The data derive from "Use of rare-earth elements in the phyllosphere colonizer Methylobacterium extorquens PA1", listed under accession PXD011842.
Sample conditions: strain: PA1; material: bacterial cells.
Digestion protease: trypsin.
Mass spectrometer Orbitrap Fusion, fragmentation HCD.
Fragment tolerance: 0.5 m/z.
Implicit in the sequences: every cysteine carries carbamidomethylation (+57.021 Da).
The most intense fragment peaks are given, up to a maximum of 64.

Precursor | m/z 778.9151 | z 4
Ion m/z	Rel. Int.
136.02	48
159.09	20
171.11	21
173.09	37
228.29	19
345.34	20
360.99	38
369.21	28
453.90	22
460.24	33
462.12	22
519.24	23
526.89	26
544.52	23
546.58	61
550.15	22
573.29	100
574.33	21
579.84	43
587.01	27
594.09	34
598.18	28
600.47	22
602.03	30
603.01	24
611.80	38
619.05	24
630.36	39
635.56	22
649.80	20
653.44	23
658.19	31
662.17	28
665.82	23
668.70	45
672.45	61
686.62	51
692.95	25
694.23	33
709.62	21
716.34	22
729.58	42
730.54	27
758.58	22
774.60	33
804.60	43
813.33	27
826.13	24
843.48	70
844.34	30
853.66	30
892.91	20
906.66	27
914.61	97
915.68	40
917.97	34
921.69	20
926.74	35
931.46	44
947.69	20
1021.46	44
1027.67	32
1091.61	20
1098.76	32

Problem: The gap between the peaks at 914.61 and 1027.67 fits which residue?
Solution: A gap of 113.06 fits leucine or isoleucine (L/I), residue mass 113.08.

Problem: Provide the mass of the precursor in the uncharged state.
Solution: 3111.631 Da, the result of (m/z minus 1.00728) times 4.

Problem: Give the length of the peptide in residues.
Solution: 29 residues long.

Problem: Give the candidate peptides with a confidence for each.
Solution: VSVTENKYTSILMGTVQYAIANGVLDAVR
P(correct): 99%
Could also be: none found

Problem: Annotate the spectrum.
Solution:
345.34,y3
460.24,y4
573.29,y5
672.45,y6
729.58,y7
843.48,y8
914.61,y9
1027.67,y10
1098.76,y11
550.15,y11 2+
630.36,b6
758.58,b7
611.80,b11 2+
813.33,b15 2+
926.74,b17 2+
369.21,b4-H2O
159.09,a2
774.60,parent-H2O 4+
136.02,imm(Y)
574.33,y5 13C
844.34,y8 13C
915.68,y9 13C

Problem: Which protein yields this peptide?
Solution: Formaldehyde-activating enzyme (KEC54_17400, A0AAX3W9U8), residues 74 to 102 (other genes whose proteins hold it: 1).

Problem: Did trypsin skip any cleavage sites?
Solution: Number missed: 1, directly after K7.